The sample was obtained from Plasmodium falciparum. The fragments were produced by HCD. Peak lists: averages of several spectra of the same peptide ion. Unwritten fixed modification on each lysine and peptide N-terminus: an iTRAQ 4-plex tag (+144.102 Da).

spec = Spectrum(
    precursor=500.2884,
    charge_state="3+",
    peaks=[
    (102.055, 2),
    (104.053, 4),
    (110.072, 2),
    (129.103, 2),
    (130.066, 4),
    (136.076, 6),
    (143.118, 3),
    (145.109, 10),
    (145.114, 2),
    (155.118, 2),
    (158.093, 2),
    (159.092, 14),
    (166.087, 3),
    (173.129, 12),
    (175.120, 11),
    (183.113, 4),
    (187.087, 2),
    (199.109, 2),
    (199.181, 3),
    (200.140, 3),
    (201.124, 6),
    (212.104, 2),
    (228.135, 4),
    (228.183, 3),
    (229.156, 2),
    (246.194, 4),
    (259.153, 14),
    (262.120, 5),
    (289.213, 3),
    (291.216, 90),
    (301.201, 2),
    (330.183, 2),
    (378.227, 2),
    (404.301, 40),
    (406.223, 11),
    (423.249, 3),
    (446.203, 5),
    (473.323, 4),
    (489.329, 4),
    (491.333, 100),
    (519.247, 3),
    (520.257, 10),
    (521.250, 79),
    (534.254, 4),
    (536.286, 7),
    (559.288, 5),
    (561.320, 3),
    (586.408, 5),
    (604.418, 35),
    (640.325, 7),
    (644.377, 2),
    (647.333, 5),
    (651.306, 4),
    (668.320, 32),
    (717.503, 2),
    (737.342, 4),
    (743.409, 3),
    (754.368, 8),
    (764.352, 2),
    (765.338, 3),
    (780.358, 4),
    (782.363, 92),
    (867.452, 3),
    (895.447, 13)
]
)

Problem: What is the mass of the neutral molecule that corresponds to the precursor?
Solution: A neutral mass of 1497.843 Da follows from (m/z − 1.00728) × 3.

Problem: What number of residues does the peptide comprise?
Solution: Number of residues: 10.

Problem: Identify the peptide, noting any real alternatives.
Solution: NFDFNILSLK
Estimated confidence: almost certain

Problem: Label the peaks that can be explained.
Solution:
- cleaved tag, 145.109
- int LS-CO, 173.129
- int LS-H2O, 183.113
- int NI-CO, 200.140
- int LS, 201.124
- int NI, 228.135
- b1, 259.153
- int FN, 262.120
- y1, 291.216
- a2, 378.227
- y2, 404.301
- b2, 406.223
- y3-H2O, 473.323
- y3, 491.333
- b3, 521.250
- y4-H2O, 586.408
- y4, 604.418
- a4, 640.325
- b4, 668.320
- y5, 717.503
- a5, 754.368
- b5-H2O, 764.352
- b5-NH3, 765.338
- b5, 782.363
- a6, 867.452
- b6, 895.447

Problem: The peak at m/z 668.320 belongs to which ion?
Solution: It is b4 at m/z 668.320: the first 4 residues (NFDF), charge 1+.